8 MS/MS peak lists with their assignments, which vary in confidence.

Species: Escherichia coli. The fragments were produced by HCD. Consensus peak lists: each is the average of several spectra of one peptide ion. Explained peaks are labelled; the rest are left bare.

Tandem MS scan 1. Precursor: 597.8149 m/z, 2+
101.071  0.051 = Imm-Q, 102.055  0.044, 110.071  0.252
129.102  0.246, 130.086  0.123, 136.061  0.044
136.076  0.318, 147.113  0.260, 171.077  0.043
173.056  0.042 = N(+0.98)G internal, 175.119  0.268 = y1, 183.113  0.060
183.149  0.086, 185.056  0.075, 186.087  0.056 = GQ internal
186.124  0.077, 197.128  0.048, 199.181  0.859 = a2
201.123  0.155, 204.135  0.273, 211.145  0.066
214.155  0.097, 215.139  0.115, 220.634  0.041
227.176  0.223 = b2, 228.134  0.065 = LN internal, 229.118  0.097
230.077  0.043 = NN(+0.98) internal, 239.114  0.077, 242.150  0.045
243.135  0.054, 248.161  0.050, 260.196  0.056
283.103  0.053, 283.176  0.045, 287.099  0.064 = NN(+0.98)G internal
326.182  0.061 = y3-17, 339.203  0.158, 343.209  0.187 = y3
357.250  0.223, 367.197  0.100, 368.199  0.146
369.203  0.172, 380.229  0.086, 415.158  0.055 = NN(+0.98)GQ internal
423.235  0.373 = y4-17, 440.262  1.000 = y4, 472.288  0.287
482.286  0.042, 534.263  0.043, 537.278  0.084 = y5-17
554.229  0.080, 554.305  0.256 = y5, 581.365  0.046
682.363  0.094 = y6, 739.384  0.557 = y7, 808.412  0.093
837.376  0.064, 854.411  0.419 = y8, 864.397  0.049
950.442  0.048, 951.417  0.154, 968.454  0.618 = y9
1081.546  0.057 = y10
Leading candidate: LLNN(+0.98)GQNPPAR (confident, 99%)
Modified residues: deamidation on N4 | Cleavages seen: 9 of 10 | Organism: Escherichia coli | Stretches of unproven order: P9-A10

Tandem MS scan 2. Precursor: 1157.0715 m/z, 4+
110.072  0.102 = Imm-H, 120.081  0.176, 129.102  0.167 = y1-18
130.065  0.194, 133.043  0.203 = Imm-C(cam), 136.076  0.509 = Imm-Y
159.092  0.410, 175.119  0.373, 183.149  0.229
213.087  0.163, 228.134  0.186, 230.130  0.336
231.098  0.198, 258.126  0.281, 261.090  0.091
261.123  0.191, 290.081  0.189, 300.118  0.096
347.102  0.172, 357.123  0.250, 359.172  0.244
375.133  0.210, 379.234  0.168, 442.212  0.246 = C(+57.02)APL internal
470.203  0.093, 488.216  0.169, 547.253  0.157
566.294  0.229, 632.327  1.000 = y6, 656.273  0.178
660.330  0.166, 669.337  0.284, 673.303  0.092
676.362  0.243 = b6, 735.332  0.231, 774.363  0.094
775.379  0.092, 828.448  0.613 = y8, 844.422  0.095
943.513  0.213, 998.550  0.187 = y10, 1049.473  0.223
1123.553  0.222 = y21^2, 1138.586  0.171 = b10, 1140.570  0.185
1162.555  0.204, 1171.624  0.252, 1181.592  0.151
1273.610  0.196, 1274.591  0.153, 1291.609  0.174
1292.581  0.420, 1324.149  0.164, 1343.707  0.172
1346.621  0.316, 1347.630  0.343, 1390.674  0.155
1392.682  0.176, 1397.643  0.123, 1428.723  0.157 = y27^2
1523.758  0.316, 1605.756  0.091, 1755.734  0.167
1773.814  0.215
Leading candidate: LTGQYLLEGYGLTEC(+57.02)APLVSVN(+0.98)PYDIDYHSGSIGLPVPSTEAK (possible, 60%); none of these (possible, 40%)

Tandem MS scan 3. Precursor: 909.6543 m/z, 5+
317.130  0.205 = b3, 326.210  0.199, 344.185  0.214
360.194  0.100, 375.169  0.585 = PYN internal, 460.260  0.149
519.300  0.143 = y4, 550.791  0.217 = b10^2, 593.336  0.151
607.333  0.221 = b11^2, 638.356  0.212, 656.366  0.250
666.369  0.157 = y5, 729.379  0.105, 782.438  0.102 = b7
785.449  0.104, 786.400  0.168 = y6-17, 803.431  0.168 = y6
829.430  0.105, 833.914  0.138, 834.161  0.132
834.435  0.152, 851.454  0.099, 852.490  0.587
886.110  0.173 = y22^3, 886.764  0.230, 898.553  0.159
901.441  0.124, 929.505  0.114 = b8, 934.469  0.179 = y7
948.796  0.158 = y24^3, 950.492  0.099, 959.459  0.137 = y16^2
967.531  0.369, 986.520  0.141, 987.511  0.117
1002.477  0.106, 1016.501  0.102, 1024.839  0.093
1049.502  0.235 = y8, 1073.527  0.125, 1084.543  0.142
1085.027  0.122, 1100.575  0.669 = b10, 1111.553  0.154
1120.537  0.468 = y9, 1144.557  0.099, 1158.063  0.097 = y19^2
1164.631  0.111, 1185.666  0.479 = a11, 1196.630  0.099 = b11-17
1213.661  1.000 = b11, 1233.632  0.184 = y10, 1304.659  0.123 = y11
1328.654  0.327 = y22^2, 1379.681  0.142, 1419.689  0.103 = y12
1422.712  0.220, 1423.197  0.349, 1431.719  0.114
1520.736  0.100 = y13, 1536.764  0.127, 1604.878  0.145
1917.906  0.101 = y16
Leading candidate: MGQPLRVFGNLPYNISTPLMFHLFSYTDAIADMHFMLQK (confident, 99%)
Modified residues: none | Cleavages seen: 19 of 38 | Organism: Escherichia coli | Stretches of unproven order: M1-Q3, P4-V7, G9-N10, P12-I15, S16-T17, P18-M20, F21-L23, F24-Y26, M36-K39

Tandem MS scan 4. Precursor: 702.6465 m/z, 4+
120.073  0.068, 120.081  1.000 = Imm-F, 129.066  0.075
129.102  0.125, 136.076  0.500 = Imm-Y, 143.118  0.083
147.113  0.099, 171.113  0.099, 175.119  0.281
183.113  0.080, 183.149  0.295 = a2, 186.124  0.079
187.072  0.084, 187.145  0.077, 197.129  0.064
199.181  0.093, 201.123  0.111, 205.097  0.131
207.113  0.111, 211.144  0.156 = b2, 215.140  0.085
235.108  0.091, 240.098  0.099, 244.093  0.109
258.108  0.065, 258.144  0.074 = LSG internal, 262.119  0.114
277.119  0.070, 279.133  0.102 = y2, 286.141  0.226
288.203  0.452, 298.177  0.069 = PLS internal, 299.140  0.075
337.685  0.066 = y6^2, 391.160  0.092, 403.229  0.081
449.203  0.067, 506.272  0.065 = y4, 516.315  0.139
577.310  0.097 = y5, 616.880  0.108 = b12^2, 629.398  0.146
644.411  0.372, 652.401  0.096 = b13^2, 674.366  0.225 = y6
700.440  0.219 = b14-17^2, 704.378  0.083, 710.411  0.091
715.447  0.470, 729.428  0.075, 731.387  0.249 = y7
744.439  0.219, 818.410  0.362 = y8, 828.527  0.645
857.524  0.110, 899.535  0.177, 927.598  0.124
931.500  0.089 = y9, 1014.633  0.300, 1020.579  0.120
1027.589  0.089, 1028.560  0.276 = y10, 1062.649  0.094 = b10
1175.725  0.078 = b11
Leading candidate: LPLALRPGMLIGALSFEPLSGPAARPY (confident, 99%)
Modified residues: none | Cleavages seen: 13 of 26 | Stretches of unproven order: L1-P2, L3-L10, L14-E17, A24-R25, P26-Y27

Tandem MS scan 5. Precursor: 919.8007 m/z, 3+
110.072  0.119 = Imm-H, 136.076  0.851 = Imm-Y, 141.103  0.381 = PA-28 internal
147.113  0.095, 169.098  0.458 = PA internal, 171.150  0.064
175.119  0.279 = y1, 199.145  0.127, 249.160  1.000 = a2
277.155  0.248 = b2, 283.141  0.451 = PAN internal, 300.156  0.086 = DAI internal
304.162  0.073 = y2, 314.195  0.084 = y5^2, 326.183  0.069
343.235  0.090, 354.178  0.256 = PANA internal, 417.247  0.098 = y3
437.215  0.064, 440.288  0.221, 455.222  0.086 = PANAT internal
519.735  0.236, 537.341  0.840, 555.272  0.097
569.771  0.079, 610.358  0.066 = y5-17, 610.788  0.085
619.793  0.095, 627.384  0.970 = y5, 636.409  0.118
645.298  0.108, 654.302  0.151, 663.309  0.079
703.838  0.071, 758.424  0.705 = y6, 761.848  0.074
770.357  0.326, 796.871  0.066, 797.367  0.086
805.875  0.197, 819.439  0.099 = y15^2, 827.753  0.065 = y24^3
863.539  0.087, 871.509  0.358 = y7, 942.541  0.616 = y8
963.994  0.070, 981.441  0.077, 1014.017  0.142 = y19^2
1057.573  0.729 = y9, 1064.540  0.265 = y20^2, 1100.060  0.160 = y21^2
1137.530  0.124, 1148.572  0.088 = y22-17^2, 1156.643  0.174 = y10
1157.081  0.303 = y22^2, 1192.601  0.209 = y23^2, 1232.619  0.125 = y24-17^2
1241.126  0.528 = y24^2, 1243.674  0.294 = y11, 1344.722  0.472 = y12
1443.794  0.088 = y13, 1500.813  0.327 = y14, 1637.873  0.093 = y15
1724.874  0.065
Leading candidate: LYPANATTNSSHGVTSVDAIMPILER (confident, 99%)
Modified residues: none | Cleavages seen: 20 of 25 | Stretches of unproven order: L1-Y2, T8-S11, P22-I23

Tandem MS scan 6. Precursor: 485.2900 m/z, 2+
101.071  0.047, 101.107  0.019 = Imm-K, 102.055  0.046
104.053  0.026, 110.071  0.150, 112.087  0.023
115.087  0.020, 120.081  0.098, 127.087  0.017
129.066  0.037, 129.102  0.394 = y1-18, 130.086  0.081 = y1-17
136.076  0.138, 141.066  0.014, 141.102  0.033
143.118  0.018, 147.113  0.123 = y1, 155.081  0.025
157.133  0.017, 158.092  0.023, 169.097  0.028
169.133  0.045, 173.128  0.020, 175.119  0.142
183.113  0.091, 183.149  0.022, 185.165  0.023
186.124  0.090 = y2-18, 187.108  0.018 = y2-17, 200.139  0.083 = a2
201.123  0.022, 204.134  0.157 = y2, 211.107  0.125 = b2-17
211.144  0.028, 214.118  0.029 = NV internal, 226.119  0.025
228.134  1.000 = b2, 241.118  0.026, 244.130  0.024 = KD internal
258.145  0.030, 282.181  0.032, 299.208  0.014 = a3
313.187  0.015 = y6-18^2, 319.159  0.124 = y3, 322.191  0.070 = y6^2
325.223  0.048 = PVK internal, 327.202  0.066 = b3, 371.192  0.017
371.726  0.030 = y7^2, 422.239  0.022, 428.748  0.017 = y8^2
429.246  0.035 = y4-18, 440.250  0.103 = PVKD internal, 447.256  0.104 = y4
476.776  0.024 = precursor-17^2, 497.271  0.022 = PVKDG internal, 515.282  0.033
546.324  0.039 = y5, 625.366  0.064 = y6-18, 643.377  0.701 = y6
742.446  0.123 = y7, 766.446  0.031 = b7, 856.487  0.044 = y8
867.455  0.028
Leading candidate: LNVPVKDGK (confident, 99%)
Modified residues: none | Cleavages seen: 8 of 8 | Organism: Escherichia coli | Stretches of unproven order: none

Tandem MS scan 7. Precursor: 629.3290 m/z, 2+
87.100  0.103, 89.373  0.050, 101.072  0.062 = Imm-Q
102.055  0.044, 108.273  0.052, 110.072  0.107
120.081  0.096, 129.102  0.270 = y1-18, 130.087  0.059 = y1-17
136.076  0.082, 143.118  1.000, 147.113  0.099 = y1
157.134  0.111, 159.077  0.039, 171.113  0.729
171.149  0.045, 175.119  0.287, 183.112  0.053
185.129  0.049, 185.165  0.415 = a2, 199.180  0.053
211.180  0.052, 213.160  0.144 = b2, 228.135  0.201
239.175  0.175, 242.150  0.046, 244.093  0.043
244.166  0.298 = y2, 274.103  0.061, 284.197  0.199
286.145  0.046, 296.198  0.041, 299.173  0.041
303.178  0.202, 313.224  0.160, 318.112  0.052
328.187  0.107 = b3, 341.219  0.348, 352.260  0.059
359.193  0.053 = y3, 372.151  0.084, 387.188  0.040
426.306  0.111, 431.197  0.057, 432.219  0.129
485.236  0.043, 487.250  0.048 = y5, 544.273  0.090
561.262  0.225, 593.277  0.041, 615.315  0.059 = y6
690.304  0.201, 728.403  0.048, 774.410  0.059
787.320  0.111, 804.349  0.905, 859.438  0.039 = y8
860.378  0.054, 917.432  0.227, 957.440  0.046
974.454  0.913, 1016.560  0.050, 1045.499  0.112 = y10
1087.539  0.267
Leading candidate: LVDAMIQGADPK (probable, 90%)
Modified residues: none | Cleavages seen: 8 of 11 | Organism: Escherichia coli | Stretches of unproven order: L1-V2, M5-I6, G8-A9

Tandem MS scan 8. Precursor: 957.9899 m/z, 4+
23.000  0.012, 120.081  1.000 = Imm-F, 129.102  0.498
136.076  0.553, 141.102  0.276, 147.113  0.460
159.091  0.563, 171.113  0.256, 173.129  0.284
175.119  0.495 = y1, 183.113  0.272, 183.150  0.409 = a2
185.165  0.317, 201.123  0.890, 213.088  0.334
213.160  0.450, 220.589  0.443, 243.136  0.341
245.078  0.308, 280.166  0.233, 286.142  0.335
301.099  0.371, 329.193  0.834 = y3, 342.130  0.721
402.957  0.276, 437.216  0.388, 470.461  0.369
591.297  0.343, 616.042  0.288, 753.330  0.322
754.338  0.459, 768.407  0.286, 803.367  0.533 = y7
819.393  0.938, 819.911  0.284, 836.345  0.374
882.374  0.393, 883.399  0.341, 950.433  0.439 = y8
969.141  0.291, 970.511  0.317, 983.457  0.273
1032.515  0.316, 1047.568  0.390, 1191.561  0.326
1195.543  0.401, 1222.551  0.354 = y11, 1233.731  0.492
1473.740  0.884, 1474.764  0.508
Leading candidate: LPQLGTTIFTKMSALAQQHQAIN(+0.98)LSQGFPDFDGPR (possible, 60%); none of these (possible, 40%)